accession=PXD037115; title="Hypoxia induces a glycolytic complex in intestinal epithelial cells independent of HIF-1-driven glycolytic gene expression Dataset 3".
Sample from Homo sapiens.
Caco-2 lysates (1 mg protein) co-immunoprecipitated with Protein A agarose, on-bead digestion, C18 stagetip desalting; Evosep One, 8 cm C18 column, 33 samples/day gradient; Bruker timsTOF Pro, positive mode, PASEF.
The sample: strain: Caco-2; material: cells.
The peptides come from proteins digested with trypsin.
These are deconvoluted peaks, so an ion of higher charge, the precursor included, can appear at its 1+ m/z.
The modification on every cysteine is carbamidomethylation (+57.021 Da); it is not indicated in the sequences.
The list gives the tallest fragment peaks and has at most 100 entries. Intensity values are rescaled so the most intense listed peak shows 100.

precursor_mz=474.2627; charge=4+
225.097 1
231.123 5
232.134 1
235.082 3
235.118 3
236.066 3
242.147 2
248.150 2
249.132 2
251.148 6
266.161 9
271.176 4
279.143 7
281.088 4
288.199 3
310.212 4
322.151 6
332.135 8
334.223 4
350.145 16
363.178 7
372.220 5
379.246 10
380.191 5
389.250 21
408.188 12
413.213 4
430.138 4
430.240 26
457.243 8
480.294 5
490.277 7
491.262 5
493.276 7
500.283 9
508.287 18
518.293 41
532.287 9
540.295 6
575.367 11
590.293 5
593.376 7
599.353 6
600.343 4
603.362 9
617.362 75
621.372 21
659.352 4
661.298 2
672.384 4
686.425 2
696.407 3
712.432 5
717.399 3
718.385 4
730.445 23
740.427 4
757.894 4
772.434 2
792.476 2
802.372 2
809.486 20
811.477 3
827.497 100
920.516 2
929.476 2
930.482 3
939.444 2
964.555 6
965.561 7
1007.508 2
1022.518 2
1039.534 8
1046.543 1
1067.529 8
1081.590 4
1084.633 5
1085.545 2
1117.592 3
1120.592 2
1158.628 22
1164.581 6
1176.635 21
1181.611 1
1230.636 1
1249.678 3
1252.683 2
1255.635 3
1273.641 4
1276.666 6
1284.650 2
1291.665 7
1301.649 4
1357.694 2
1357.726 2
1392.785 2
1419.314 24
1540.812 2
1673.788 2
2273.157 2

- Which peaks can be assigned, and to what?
  288.199: y2 | 389.250: y3 | 518.293: y4 | 617.362: y5 | 730.445: y6 | 827.497: y7 | 964.555: y8 | 540.295: y9(2+) | 1176.635: y10 | 1273.641: y11 | 266.161: b2 | 379.246: b3 | 508.287: b4 | 621.372: b5 | 718.385: b6 | 1067.529: b9 | 1164.581: b10 | 271.176: y2-NH3 | 372.220: y3-NH3 | 500.283: y4-H2O | 599.353: y5-H2O | 712.432: y6-H2O | 809.486: y7-H2O | 1158.628: y10-H2O | 1255.635: y11-H2O | 248.150: b2-H2O | 249.132: b2-NH3 | 490.277: b4-H2O | 491.262: b4-NH3 | 603.362: b5-H2O | 480.294: a4 | 593.376: a5 | 1039.534: a9 | 235.118: int. HP | 251.148: int. HL | 310.212: int. PIV | 350.145: int. PDH | 380.191: int. HLE | 493.276: int. HLEI | 659.352: int. PDHPIV

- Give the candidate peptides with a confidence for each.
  {"KHLEIN[-17.0265]PDHPIVETLR": "high"}

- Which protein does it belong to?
  Heat shock protein HSP 90-beta (HSP90AB1, P08238), residues 624 to 639.